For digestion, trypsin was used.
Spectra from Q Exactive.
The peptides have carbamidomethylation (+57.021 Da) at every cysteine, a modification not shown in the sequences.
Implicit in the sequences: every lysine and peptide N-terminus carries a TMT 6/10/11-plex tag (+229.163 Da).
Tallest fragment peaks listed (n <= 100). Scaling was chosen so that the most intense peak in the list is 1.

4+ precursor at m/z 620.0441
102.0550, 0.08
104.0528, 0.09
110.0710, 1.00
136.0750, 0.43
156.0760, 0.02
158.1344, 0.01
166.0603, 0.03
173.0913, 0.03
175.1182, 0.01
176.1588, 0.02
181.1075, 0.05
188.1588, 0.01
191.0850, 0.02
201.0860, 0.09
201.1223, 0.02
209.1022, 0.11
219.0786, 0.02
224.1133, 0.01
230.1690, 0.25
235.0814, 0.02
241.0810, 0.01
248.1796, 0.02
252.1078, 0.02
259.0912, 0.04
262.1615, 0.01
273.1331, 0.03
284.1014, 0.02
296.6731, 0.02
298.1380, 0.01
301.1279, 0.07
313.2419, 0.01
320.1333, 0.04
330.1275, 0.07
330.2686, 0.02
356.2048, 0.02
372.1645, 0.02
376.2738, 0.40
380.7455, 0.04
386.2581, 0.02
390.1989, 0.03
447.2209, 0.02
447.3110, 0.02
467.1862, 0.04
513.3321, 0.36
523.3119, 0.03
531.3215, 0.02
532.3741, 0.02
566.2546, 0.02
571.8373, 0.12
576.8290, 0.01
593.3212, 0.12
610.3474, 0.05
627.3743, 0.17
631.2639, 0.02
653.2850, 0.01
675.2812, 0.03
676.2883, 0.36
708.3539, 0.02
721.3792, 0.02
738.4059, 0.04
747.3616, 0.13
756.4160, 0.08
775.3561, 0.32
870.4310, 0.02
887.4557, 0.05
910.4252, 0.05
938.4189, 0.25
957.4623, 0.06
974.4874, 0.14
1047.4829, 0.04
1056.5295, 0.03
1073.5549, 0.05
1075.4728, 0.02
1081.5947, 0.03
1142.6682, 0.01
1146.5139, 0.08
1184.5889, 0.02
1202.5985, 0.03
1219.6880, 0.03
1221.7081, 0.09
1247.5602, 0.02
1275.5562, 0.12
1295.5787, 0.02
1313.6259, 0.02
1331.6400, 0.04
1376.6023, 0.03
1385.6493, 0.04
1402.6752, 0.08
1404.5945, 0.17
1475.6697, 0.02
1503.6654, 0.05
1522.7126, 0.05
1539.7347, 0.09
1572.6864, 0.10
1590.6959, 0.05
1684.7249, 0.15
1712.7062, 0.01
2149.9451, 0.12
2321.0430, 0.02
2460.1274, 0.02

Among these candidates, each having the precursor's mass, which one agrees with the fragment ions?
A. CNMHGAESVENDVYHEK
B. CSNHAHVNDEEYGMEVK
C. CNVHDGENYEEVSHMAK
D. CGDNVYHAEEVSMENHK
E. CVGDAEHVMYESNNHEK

Candidate D.

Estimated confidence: 0.99
Labelled peaks:
m/z 376.27: y1
m/z 513.33: y2
m/z 627.37: y3
m/z 756.42: y4
m/z 887.46: y5
m/z 974.49: y6
m/z 1073.55: y7
m/z 1202.60: y8
m/z 1331.64: y9
m/z 1402.68: y10
m/z 1539.73: y11
m/z 390.20: b1
m/z 447.22: b2
m/z 676.29: b4
m/z 775.36: b5
m/z 938.42: b6
m/z 1075.47: b7
m/z 1146.51: b8
m/z 1275.56: b9
m/z 1404.59: b10
m/z 1503.67: b11
m/z 1590.70: b12
m/z 610.35: y3-NH3
m/z 738.41: y4-H2O
m/z 870.43: y5-NH3
m/z 957.46: y6-NH3
m/z 1056.53: y7-NH3
m/z 1184.59: y8-H2O
m/z 1313.63: y9-H2O
m/z 1385.65: y10-NH3
m/z 1522.71: y11-NH3
m/z 1572.69: b12-H2O
m/z 747.36: a5
m/z 910.43: a6
m/z 1047.48: a7
m/z 1247.56: a9
m/z 1376.60: a10
m/z 1475.67: a11
m/z 173.09: int(AE-CO)
m/z 181.11: int(HA-CO)
m/z 191.09: int(SM-CO)
m/z 201.09: int(AE)
m/z 209.10: int(HA)
m/z 219.08: int(SM)
m/z 224.11: int(NH-CO)
m/z 241.08: int(EE-H2O)
m/z 252.11: int(NH)
m/z 259.09: int(EE)
m/z 273.13: int(YH-CO)
m/z 301.13: int(YH)
m/z 330.13: int(AEE)
m/z 372.16: int(YHA)
m/z 467.19: int(HAEE)
m/z 102.06: imm E
m/z 104.05: imm M
m/z 110.07: imm H
m/z 136.08: imm Y
m/z 230.17: whole tag